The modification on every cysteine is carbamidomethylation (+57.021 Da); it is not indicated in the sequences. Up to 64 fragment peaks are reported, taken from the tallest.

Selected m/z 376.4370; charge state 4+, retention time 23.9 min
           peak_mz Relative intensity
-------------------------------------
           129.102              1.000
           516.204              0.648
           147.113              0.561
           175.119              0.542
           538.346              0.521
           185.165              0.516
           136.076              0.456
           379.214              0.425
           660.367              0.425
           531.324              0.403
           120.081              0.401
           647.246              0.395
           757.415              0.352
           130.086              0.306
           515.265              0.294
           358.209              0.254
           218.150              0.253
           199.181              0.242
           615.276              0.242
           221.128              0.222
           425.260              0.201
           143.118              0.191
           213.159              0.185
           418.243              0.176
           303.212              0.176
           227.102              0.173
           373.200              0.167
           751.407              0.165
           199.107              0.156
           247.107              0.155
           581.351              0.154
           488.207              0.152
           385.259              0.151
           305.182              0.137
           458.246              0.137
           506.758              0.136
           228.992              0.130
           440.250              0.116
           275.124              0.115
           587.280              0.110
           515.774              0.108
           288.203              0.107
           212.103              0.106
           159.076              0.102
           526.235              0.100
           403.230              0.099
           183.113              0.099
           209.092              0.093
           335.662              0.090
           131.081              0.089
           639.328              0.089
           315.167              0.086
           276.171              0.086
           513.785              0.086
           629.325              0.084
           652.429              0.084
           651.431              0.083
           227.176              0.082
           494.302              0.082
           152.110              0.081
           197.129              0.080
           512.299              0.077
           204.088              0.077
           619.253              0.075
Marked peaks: {"129.102": "y1-H2O", "130.086": "y1-NH3", "147.113": "y1", "152.110": "y2^2+", "303.212": "y2", "379.214": "y6^2+", "418.243": "y3", "516.204": "internal-DRDE", "531.324": "y4", "587.280": "a5", "615.276": "b5", "660.367": "y5", "757.415": "y6"}
Best match: VDRDEMPELDRK
Chance of being right: 99%
Mods: none
Formula: C61H103N19O23S
Calculated mass: 1501.7195 Da
Error: -0.4 ppm
Share of listed intensity explained: 36%
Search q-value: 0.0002
Residues whose order the peaks leave open: V1-E5

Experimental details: Enzymatic digestion was performed using trypsin. Recorded with HCD fragmentation (instrument: Orbitrap Exploris 480).